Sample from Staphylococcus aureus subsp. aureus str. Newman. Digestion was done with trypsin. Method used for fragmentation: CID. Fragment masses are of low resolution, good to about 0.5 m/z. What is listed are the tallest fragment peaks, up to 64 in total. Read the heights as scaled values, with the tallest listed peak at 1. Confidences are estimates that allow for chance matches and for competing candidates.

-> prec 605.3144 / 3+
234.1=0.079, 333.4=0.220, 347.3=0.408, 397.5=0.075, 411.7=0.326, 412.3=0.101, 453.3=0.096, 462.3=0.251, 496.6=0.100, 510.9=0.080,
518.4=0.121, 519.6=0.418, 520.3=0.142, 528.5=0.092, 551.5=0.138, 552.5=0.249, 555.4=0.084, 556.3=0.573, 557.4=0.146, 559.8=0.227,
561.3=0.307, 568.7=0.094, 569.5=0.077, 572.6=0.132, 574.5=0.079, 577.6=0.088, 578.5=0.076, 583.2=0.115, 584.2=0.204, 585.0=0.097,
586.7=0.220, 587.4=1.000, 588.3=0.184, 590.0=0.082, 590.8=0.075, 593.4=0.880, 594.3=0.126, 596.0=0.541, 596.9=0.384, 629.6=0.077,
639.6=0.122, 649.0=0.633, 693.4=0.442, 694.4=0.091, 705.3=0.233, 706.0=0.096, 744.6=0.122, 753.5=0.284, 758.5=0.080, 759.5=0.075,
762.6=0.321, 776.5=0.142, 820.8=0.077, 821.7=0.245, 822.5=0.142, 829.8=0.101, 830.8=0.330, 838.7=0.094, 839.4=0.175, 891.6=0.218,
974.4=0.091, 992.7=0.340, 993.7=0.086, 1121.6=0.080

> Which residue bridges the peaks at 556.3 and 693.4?
A residue mass of 137.1, that of histidine (H), matches the observed gap of 137.1.

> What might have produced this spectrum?
R(+10.01)ELFHETDEEINK(+8.01)K(+8.01)
Conf.: confident, 99%
Runners-up: -

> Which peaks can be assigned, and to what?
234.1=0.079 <none>, 333.4=0.220 <none>, 347.3=0.408 <b5++ or b8+++>, 397.5=0.075 <none>, 411.7=0.326 <b6++>, 412.3=0.101 <none>, 453.3=0.096 <b7-H2O++>, 462.3=0.251 <b7++>, 496.6=0.100 <none>, 510.9=0.080 <b8-H2O++>,
518.4=0.121 <y4>, 519.6=0.418 <b8++>, 520.3=0.142 <none>, 528.5=0.092 <none>, 551.5=0.138 <none>, 552.5=0.249 <y9-H2O++>, 555.4=0.084 <none>, 556.3=0.573 <b4>, 557.4=0.146 <b4 isotope>, 559.8=0.227 <none>,
561.3=0.307 <y9++>, 568.7=0.094 <none>, 569.5=0.077 <none>, 572.6=0.132 <none>, 574.5=0.079 <none>, 577.6=0.088 <none>, 578.5=0.076 <none>, 583.2=0.115 <none>, 584.2=0.204 <b9++>, 585.0=0.097 <none>,
586.7=0.220 <none>, 587.4=1.000 <none>, 588.3=0.184 <none>, 590.0=0.082 <none>, 590.8=0.075 <none>, 593.4=0.880 <none>, 594.3=0.126 <none>, 596.0=0.541 <none>, 596.9=0.384 <none>, 629.6=0.077 <none>,
639.6=0.122 <none>, 649.0=0.633 <b10++>, 693.4=0.442 <b5>, 694.4=0.091 <b5 isotope>, 705.3=0.233 <b11++>, 706.0=0.096 <none>, 744.6=0.122 <none>, 753.5=0.284 <b12-H2O++>, 758.5=0.080 <y6-H2O>, 759.5=0.075 <none>,
762.6=0.321 <b12++>, 776.5=0.142 <y6>, 820.8=0.077 <none>, 821.7=0.245 <b13-H2O++>, 822.5=0.142 <none>, 829.8=0.101 <none>, 830.8=0.330 <b13++>, 838.7=0.094 <none>, 839.4=0.175 <none>, 891.6=0.218 <y7>,
974.4=0.091 <none>, 992.7=0.340 <y8>, 993.7=0.086 <y8 isotope>, 1121.6=0.080 <y9>

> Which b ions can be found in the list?
b4, b5, b6, b7, b8, b9, b10, b11, b12 and b13.

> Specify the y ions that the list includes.
y4, y6, y7, y8 and y9.